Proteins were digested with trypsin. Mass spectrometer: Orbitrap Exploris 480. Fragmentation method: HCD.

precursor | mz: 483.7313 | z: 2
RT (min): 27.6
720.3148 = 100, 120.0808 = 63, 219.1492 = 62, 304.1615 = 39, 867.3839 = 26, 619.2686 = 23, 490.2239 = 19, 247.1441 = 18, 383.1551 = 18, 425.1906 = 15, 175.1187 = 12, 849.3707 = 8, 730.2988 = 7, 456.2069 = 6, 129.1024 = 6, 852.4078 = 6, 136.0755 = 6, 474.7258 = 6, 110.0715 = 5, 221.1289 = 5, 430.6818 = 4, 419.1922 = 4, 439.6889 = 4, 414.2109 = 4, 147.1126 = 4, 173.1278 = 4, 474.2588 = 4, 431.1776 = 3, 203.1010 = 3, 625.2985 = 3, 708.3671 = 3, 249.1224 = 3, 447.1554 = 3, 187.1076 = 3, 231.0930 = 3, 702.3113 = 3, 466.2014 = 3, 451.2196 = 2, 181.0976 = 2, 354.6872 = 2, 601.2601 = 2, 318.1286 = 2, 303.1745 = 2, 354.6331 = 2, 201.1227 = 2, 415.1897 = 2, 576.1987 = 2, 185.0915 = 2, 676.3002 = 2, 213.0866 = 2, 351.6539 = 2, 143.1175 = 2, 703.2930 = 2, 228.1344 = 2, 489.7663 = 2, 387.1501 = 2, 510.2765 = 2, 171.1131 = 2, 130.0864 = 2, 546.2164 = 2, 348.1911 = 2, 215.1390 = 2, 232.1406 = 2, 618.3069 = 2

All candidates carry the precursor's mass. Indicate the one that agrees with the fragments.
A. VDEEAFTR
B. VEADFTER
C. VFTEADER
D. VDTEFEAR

C

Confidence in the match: 0.99
Interpreted peaks: 720.3148 y6, 120.0808 immonium F, 219.1492 a2, 304.1615 y2, 867.3839 y7, 619.2686 y5, 490.2239 y4, 247.1441 b2, 425.1906 y7-18(2+), 175.1187 y1, 849.3707 y7-18, 474.7258 parent-18(2+), 221.1289 int FT-28, 419.1922 y3, 249.1224 int FT, 702.3113 y6-18, 601.2601 y5-18, 351.6539 y6-18(2+), 703.2930 y6-17, 348.1911 b3